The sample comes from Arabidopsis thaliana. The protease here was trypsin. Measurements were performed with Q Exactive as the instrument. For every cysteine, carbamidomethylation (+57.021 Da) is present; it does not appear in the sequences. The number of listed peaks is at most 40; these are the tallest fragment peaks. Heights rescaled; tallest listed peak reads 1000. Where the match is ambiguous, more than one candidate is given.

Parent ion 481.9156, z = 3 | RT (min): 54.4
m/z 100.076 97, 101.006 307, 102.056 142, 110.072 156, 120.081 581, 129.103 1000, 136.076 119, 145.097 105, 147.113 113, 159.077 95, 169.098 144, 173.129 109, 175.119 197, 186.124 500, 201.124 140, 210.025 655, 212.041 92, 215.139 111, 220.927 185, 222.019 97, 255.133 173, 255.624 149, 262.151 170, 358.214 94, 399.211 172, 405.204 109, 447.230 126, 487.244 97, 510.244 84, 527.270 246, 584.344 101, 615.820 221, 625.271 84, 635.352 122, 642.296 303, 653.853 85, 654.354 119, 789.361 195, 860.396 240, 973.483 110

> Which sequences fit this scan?
NVKEIAFDQHSR
Match probability: 99%

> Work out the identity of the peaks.
- E immonium, 102.056
- H immonium, 110.072
- F immonium, 120.081
- y1, 175.119
- a2, 186.124
- y4-H2O++, 255.133
- y4-NH3++, 255.624
- y2, 262.151
- y3, 399.211
- y8++, 487.244
- y4-NH3, 510.244
- y4, 527.270
- b5, 584.344
- y10++, 615.820
- y5-NH3, 625.271
- y5, 642.296
- y6, 789.361
- y7, 860.396
- y8, 973.483

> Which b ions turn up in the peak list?
b5.